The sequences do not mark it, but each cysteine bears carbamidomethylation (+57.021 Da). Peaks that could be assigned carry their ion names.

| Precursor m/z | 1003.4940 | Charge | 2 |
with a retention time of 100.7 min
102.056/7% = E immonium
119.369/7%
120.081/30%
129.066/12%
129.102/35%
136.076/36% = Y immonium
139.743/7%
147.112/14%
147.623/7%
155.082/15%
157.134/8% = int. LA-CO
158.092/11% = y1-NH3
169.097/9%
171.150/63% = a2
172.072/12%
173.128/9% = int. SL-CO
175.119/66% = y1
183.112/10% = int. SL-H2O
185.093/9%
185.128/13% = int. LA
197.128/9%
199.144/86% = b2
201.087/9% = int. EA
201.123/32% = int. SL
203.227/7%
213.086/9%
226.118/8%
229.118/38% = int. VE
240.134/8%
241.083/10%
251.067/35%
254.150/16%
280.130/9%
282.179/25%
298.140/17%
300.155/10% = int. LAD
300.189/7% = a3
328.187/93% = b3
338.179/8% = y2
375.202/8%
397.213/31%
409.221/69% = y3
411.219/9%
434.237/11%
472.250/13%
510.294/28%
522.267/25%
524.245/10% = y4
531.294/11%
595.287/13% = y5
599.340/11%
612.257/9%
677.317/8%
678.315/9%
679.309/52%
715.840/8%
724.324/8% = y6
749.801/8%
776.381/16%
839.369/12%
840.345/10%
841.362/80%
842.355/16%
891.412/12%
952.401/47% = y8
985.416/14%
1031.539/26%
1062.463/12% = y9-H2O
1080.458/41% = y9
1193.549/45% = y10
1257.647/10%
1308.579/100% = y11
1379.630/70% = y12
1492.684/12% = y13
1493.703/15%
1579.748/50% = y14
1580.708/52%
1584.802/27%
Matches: {"VVEVSLADLQNNEADAYR": "99%"}
PTMs: none
Theoretical neutral mass: 2004.9752 Da
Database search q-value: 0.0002
Protein: Small ribosomal subunit protein eS1 (D9Q98_004593, A0A9D4TR91)
Precursor neutral mass: 2004.973 Da
Order taken from the database: none

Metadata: organism=Chlorella vulgaris. The peptides come from proteins digested with trypsin. MS/MS on Q Exactive, fragmentation by HCD.